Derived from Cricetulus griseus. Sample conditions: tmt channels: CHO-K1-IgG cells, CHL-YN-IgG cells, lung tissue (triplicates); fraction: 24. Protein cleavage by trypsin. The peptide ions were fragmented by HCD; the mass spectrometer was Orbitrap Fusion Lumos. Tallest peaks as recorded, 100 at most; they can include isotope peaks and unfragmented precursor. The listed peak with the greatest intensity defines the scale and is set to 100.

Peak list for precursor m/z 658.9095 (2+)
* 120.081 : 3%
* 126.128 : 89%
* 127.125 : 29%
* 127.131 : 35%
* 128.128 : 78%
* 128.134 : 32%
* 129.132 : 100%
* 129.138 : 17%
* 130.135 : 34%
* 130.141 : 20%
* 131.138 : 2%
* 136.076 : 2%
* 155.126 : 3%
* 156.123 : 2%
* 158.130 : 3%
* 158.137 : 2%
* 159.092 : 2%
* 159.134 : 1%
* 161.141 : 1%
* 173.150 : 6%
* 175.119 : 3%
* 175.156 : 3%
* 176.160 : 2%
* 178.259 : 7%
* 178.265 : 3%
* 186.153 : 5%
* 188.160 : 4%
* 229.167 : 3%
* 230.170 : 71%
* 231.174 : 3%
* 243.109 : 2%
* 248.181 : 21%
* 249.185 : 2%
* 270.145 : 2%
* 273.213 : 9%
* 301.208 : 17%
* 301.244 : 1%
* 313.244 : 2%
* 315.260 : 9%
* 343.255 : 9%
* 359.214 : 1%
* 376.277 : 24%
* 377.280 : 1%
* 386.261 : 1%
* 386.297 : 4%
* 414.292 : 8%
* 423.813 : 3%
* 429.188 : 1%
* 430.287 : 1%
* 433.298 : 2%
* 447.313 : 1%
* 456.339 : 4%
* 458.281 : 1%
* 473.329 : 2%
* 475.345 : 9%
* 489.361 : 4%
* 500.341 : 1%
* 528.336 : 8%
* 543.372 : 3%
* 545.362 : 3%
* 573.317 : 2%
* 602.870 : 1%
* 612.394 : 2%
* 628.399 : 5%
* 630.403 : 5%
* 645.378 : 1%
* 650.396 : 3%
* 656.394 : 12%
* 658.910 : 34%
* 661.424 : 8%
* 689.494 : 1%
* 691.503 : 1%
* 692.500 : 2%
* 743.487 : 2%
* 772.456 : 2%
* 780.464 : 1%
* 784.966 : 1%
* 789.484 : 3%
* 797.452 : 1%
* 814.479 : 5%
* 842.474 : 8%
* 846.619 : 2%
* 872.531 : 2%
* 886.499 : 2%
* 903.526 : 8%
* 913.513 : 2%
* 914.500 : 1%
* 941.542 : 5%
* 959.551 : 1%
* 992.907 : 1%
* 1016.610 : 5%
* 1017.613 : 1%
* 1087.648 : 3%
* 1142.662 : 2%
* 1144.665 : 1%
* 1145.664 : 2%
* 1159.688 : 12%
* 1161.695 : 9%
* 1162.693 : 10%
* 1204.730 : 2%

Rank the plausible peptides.
(tmt)-AINQWVK(tmt)
Match confidence: very strong, 99%

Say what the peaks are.
126.128: reporter ion
127.125: reporter ion
127.131: reporter ion
128.128: reporter ion
128.134: reporter ion
129.132: reporter ion
129.138: reporter ion
130.135: reporter ion
130.141: reporter ion
131.138: reporter ion
159.092: imm. W
230.170: whole tag
231.174: whole tag isotope
273.213: a1
301.208: b1
376.277: y1
377.280: y1 isotope
386.297: a2
414.292: b2
429.188: int(NQW)
475.345: y2
500.341: a3
528.336: b3
628.399: a4
650.396: precursor-NH3++
656.394: b4
658.910: precursor++
661.424: y3
772.456: y4-NH3
789.484: y4
814.479: a5
842.474: b5
886.499: y5-NH3
903.526: y5
941.542: b6
1016.610: y6
1017.613: y6 isotope

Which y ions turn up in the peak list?
y1, y2, y3, y4, y5 and y6.

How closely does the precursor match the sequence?
The m/z calculates to 658.9082, so the error is +2.0 ppm.